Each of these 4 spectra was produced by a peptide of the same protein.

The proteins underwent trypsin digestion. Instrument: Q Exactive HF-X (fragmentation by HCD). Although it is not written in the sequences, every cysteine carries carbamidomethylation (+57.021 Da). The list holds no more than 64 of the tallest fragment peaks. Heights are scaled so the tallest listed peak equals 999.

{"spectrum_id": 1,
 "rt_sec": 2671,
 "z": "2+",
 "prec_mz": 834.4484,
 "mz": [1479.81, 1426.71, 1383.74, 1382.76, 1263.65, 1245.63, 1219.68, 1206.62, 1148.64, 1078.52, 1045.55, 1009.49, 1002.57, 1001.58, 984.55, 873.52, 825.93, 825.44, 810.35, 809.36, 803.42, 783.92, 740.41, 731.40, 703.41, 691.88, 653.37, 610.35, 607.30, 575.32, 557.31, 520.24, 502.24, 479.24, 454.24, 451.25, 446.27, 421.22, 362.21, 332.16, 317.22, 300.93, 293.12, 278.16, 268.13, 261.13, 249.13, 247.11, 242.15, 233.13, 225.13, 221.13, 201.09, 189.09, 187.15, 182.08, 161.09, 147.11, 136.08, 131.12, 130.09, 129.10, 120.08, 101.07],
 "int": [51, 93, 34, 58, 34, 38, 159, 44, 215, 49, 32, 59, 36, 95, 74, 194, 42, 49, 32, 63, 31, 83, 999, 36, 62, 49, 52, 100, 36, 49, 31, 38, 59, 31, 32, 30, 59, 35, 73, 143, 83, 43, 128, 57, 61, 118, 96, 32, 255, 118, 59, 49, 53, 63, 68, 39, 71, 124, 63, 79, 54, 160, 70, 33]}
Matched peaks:
mz,ion
740.41,y13²⁺
1148.64,y10
873.52,y8
129.10,y1-H2O
1219.68,y11
332.16,int(PYA)
147.11,y1
233.13,int(PY-CO)
261.13,int(PY)
610.35,y11²⁺
1001.58,y9
783.92,y14²⁺
317.22,y3
984.55,y9-NH3
161.09,a2
120.08,imm. F
136.08,imm. Y
189.09,b2
703.41,y6
268.13,b3-H2O
446.27,y4
502.24,b5-H2O
1382.76,y12
130.09,y1-NH3
1479.81,y13
575.32,y5
825.44,precursor-H2O²⁺
691.88,y12²⁺
825.93,precursor-NH3²⁺
731.40,y13-H2O²⁺
607.30,int(PYAFQ)
101.07,imm. Q
479.24,int(PYAF)
First choice: TSPYAFQGLKEEGLK, almost certain

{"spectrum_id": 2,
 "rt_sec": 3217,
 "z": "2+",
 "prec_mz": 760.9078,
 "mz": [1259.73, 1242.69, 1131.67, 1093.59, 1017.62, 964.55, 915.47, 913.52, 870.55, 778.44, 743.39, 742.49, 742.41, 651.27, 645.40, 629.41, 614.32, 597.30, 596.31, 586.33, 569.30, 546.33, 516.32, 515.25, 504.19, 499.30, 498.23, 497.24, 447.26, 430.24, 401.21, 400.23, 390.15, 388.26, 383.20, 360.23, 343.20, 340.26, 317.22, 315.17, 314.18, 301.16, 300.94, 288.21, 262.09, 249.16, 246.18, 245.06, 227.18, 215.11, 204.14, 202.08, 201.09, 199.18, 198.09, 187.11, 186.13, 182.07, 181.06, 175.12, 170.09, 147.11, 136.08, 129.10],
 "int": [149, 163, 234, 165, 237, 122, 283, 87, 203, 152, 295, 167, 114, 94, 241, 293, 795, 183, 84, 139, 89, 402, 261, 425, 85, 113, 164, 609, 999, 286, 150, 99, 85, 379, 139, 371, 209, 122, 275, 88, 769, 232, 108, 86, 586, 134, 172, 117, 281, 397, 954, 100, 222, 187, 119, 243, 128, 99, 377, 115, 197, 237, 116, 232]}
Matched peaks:
mz,ion
204.14,y2
262.09,b2
388.26,y4
629.41,y6
317.22,y3
516.32,y5
187.11,y2-NH3
1017.62,y9
147.11,y1
1131.67,y10
129.10,y1-H2O
870.55,y8
742.49,y7
1242.69,y11-NH3
1259.73,y11
186.13,y2-H2O
198.09,b2-CH4SO
245.06,b2-NH3
499.30,y5-NH3
651.27,b5
504.19,b4
390.15,b3
First choice: NM[Oxidation]QNFQLLQAIGK, almost certain
Probable second peptide in the scan: AELIESVATSTGLTK, 2+, precursor 760.43. Ions: b2 201.09, b3 314.18, b7 742.41, y8 778.44, y10 964.55, y11 1093.59

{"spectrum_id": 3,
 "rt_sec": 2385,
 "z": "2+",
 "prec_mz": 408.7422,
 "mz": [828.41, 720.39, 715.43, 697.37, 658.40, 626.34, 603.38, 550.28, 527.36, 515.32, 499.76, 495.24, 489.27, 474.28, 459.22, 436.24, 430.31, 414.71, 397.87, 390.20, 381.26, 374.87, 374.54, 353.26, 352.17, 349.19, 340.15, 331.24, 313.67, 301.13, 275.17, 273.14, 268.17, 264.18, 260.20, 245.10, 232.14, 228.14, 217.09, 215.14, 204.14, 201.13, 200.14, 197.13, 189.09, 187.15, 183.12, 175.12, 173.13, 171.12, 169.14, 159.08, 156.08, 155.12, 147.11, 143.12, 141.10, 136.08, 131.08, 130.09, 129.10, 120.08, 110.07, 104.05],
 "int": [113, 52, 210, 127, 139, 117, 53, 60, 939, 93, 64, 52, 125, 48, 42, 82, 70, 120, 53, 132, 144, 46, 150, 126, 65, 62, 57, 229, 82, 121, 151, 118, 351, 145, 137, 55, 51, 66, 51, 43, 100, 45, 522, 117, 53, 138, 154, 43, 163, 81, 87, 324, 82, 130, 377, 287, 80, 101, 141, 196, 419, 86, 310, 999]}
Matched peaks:
mz,ion
104.05,imm. M
527.36,y5
129.10,y1-H2O
147.11,y1
268.17,int(PVA)
159.08,b2
331.24,y3
715.43,y7
130.09,y1-NH3
264.18,y5²⁺
381.26,int(PVAL)
131.08,a2
658.40,y6
260.20,y2
430.31,y4
First choice: TGMPVALK, almost certain
Probable second peptide in the scan: NIGIMAHVDAGK, 3+, precursor 409.22. Ions: y2 204.14, b2 228.14, y3 275.17, y5 489.27, y6 626.34, y7 697.37, y8 828.41

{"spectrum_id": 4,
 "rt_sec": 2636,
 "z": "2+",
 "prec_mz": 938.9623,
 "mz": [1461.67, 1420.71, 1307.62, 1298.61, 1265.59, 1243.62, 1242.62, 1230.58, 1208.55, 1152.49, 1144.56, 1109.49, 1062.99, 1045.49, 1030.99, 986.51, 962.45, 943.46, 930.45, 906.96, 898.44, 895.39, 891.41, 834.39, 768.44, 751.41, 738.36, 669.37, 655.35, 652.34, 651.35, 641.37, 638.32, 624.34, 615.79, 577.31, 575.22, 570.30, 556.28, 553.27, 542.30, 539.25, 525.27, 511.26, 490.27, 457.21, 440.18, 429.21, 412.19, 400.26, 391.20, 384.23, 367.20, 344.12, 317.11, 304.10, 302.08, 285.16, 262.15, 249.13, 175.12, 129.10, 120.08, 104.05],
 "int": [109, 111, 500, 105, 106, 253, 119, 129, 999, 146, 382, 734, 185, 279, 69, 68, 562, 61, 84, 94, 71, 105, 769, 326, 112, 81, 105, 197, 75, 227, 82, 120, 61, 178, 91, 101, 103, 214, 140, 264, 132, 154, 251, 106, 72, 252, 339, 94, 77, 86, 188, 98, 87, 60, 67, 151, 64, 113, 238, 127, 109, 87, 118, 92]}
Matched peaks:
mz,ion
1208.55,y11
891.41,y8
1109.49,y10
962.45,y9
1307.62,y12
1144.56,y11-CH4SO
440.18,b5-NH3
834.39,y7
1045.49,y10-CH4SO
553.27,b6-NH3
1243.62,y12-CH4SO
457.21,b5
262.15,y2
652.34,b7-NH3
570.30,b6
669.37,b7
391.20,y3
542.30,a6
641.37,a7
285.16,int(GNL)
768.44,b8
1420.71,y13
175.12,y1
577.31,y5
384.23,int(GNLV)
906.96,precursor-CH4SO²⁺
429.21,a5
104.05,imm. M
930.45,precursor-NH3²⁺
651.35,b7-H2O
751.41,b8-NH3
490.27,y4
898.44,b9-NH3
986.51,b10
344.12,int(GDGN)
First choice: IGDGNLVVM[Oxidation]AGPCSVESR, almost certain

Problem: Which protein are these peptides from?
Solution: 3-deoxy-7-phosphoheptulonate synthase (aroF, A0AAW9JVY2, Carnobacterium maltaromaticum).

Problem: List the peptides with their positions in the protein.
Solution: IGDGNLVVMAGPCSVESR (90-107), TSPYAFQGLKEEGLK (134-148), NMQNFQLLQAIGK (187-199), TGMPVALK (200-207).

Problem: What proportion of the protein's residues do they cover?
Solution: That is 54 of 336 residues, so 16%.